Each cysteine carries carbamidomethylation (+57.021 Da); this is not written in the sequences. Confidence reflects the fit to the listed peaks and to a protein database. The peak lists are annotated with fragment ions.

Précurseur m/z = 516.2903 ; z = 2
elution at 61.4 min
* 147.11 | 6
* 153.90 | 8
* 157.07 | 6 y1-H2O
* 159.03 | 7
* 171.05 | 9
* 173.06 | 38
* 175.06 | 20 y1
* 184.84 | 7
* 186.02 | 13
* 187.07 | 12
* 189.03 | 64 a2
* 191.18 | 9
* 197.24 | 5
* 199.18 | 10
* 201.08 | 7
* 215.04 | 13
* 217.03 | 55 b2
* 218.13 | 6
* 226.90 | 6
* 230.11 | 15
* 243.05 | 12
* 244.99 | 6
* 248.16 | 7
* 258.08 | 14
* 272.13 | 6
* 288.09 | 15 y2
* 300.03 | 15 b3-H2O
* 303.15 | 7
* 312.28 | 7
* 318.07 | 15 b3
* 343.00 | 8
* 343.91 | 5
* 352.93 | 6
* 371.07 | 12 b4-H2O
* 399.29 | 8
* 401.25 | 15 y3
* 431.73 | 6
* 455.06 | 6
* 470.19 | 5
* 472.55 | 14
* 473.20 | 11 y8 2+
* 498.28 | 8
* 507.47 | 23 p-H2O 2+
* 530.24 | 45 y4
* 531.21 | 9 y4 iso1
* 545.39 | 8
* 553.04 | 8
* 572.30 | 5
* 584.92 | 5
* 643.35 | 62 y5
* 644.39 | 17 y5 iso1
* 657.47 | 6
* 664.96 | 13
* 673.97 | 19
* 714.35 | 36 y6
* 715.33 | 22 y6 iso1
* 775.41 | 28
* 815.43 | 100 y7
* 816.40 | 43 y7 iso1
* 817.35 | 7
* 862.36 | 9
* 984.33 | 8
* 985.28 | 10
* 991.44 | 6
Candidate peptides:
1. SETALELIR (99%)
Modifications: none; Elemental formula: C44H78N12O16; Monoisotopic mass: 1030.5659 Da; Intensity explained: 58%; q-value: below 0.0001; Protein: HPr kinase/phosphorylase (hprK, D6GS97); Position in protein: 166-174; Species: Filifactor alocis; Stretches of unproven order: none

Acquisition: This sample is of Filifactor alocis origin. The sample: material: cells; medium: fastidious anaerobe agar; time: 3 days; extract: tryptic digest (PreOmics iST). enzyme=trypsin. Instrument: Orbitrap Fusion; fragmentation: HCD. The fragment scans are low resolution (about ±0.5 m/z).